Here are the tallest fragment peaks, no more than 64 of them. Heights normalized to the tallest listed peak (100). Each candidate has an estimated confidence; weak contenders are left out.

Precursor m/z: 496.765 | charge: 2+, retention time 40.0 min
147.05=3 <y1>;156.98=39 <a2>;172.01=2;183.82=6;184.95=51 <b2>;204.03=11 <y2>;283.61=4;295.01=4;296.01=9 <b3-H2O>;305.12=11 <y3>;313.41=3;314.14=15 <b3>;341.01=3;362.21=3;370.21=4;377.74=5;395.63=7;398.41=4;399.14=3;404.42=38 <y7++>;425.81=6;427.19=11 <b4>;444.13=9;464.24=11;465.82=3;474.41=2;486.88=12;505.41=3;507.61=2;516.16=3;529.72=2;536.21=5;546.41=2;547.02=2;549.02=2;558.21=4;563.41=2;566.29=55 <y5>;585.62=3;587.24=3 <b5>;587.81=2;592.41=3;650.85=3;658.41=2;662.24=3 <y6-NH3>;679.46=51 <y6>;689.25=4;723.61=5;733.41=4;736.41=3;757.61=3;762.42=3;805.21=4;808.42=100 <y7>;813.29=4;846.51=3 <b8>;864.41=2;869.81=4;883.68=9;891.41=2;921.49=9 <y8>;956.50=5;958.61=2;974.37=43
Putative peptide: AIEIC[Carbamidomethyl]TTGK (confident)
PTMs: carbamidomethylation on C5
Molecular formula: C41H73N11O15S
Backbone bonds with an ion: 8 of 8
Protein match: Enoyl-CoA hydratase/isomerase (dnm_055580, A0A975GQ43)
Organism: Desulfonema magnum
Measured neutral mass: 991.515 Da
Stretches of unproven order: none

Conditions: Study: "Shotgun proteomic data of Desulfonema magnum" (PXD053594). Origin (species): Desulfonema magnum str. Montpellier. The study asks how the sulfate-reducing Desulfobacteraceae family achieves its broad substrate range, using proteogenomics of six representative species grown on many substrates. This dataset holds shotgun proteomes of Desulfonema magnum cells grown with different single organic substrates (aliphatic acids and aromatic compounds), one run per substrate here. Sample conditions: material: cells; medium: succinate; extract: whole-cell lysate, in-solution tryptic digest (shotgun). Proteins were subjected to digestion with trypsin. These spectra were measured on Bruker Daltonics amaZon series. Fragments were measured at unit resolution, so match them within 0.5 m/z.